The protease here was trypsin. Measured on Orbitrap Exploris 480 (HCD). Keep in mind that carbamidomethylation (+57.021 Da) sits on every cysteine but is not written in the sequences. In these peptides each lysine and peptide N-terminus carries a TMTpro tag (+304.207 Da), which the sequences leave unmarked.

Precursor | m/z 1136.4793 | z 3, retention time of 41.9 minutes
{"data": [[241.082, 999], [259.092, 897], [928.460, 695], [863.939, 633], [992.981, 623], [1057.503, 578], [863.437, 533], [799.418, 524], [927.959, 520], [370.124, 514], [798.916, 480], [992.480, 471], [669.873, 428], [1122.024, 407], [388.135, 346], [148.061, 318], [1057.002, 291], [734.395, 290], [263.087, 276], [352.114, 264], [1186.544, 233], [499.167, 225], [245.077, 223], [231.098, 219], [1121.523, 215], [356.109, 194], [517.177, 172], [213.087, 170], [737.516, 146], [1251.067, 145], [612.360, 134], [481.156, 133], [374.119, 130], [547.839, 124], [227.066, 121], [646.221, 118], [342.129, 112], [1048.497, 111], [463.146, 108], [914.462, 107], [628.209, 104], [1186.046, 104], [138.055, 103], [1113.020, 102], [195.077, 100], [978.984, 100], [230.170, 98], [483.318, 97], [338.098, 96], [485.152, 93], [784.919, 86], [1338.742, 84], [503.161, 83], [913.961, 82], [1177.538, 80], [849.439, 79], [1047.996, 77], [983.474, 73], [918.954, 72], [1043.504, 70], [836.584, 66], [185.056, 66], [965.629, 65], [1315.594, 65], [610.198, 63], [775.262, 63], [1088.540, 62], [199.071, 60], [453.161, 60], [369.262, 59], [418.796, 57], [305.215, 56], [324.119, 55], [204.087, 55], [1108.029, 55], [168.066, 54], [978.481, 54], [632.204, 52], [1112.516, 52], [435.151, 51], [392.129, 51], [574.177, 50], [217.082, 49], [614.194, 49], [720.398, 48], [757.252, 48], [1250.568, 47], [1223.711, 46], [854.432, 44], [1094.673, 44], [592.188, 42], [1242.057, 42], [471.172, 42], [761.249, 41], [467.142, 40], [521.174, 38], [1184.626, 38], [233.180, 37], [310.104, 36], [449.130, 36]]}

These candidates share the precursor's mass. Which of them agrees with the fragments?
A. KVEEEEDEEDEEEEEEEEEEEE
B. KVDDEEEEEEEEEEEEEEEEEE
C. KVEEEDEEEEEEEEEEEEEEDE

Answer: C
Match counts for b and y ions: 14 for A, 5 for B and 25 for C.

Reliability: firm, 99%
Assignments: 148.061 (y_1); 245.077 (y_2-H2O); 263.087 (y_2); 305.215 (tag ion); 369.262 (b_1 2+); 370.124 (internal EEE-H2O); 374.119 (y_3-H2O); 388.135 (internal EEE); 392.129 (y_3); 418.796 (b_2 2+); 483.318 (b_3 2+); 503.161 (y_4-H2O); 517.177 (internal EEEE); 521.174 (y_4); 547.839 (b_4 2+); 612.360 (b_5 2+); 632.204 (y_5-H2O); 669.873 (b_6 2+); 734.395 (b_7 2+); 737.516 (b_1); 761.249 (y_6-H2O); 798.916 (b_8 2+); 799.418 (b_8 2+ iso1); 836.584 (b_2); 854.432 (b_9-H2O 2+); 863.437 (b_9 2+); 863.939 (b_9 2+ iso1); 918.954 (b_10-H2O 2+); 927.959 (b_10 2+); 928.460 (b_10 2+ iso1); 965.629 (b_3); 983.474 (b_11-H2O 2+); 992.480 (b_11 2+); 992.981 (b_11 2+ iso1); 1047.996 (b_12-H2O 2+); 1048.497 (b_12-NH3 2+); 1057.002 (b_12 2+); 1057.503 (b_12 2+ iso1); 1094.673 (b_4); 1112.516 (b_13-H2O 2+); 1113.020 (b_13-NH3 2+); 1121.523 (b_13 2+); 1122.024 (b_13 2+ iso1); 1177.538 (b_14-NH3 2+); 1186.046 (b_14 2+); 1186.544 (b_14 2+ iso1); 1223.711 (b_5); 1242.057 (b_15-NH3 2+); 1250.568 (b_15 2+); 1338.742 (b_6)